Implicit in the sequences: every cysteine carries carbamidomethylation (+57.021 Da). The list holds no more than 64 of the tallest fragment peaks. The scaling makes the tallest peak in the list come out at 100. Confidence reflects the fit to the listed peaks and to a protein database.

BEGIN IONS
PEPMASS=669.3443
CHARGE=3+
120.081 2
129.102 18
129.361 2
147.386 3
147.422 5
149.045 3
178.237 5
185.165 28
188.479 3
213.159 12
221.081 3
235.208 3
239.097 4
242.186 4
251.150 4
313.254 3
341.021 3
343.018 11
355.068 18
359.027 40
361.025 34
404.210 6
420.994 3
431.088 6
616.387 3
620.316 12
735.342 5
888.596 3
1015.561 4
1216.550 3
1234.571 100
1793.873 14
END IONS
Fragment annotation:
620.32: y4
735.34: y5 +D
1234.57: y10
1793.87: y16
213.16: b2 +VL
1216.55: y10-18
185.17: a2
242.19: internal-LK
Proposed peptides:
- VLSSGSLKPESSVDIW(+31.99)NR [35%]
Precursor neutral mass: 2005.011 Da

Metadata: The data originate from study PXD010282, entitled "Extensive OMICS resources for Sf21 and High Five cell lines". Species listed for the study: Spodoptera frugiperda and Trichoplusia ni. Experimental condition: strain: High Five; material: cells; extract: tryptic peptides, high pH reversed-phase prefractionated; method: MaxQuant Andromeda peak list, HCD FTMS. Digestion was done with trypsin. The peak lists were processed by MaxQuant, which moves fragments of known charge to their 1+ m/z.